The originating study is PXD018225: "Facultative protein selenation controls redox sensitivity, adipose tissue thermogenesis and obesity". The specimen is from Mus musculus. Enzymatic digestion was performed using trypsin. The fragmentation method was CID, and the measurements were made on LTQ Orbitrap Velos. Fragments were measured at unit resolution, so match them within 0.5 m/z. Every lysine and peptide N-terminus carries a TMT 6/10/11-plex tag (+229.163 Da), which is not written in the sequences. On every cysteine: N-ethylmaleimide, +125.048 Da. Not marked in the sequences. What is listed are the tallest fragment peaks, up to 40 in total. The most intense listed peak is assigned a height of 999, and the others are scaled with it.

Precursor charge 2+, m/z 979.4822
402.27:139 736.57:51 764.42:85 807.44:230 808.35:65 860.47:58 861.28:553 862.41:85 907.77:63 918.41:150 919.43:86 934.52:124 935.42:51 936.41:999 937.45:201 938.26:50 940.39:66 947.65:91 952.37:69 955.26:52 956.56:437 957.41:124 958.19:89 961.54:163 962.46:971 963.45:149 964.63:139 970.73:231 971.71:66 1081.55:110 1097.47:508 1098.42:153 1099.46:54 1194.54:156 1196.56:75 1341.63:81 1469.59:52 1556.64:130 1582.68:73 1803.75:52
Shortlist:
* GDQS[Formyl]TDYGIFQINSR (0.65)
* GDQST[Formyl]DYGIFQINSR (0.20)
Protein's organism: Mus musculus
Measured neutral mass: 1956.950 Da
Matched peaks, assuming the first:
402.27 139 b2+
736.57 51 unassigned
764.42 85 y6+
807.44 230 unassigned
808.35 65 unassigned
860.47 58 y7-NH3+
861.28 553 b6+
862.41 85 b6+ isotope
907.77 63 unassigned
918.41 150 unassigned
919.43 86 unassigned
934.52 124 y8+
935.42 51 y8+ isotope
936.41 999 unassigned
937.45 201 unassigned
938.26 50 unassigned
940.39 66 unassigned
947.65 91 unassigned
952.37 69 unassigned
955.26 52 unassigned
956.56 437 unassigned
957.41 124 unassigned
958.19 89 unassigned
961.54 163 unassigned
962.46 971 unassigned
963.45 149 unassigned
964.63 139 unassigned
970.73 231 precursor-H2O++
971.71 66 unassigned
1081.55 110 b8+
1097.47 508 y9+
1098.42 153 y9+ isotope
1099.46 54 unassigned
1194.54 156 b9+
1196.56 75 unassigned
1341.63 81 b10+
1469.59 52 b11+
1556.64 130 y13+
1582.68 73 b12+
1803.75 52 unassigned